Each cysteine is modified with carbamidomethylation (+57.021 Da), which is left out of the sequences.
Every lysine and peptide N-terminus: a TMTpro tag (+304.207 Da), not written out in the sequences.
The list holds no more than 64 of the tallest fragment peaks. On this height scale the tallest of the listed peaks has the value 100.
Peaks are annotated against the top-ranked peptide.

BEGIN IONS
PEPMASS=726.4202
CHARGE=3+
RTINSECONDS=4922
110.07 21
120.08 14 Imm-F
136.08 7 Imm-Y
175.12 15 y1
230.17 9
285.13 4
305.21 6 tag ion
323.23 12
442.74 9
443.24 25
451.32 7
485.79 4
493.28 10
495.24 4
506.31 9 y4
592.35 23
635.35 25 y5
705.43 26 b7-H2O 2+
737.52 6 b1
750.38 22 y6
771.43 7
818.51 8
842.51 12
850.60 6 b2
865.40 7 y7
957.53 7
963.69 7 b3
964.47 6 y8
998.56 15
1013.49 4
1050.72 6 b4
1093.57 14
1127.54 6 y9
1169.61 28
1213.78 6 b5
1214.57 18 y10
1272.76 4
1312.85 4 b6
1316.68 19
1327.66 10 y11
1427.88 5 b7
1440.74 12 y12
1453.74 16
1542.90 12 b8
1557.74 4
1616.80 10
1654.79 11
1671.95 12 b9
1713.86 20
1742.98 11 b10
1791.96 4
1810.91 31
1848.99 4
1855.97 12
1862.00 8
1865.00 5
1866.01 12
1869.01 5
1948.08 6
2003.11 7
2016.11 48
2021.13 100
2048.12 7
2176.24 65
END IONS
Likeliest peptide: KLLSYVDDEAFIR, probability 0.99
PTMs: only the fixed ones
Chemical formula: C88[13C]14H163N19[15N]4O28
Monoisotopic mass: 2176.2389 Da
Error: -0.1 ppm
Bonds covered: 11 of 12
Measured neutral mass: 2176.239 Da
Order not shown by the fragments: F11-I12

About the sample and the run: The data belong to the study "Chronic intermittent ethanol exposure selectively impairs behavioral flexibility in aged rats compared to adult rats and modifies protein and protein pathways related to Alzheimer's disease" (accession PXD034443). The sample derives from Rattus norvegicus. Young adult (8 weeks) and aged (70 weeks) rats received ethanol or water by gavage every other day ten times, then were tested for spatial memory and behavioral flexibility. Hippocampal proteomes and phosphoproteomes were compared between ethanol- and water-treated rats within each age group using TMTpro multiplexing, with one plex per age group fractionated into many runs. For digestion, trypsin was used. Spectra were acquired on Q Exactive HF.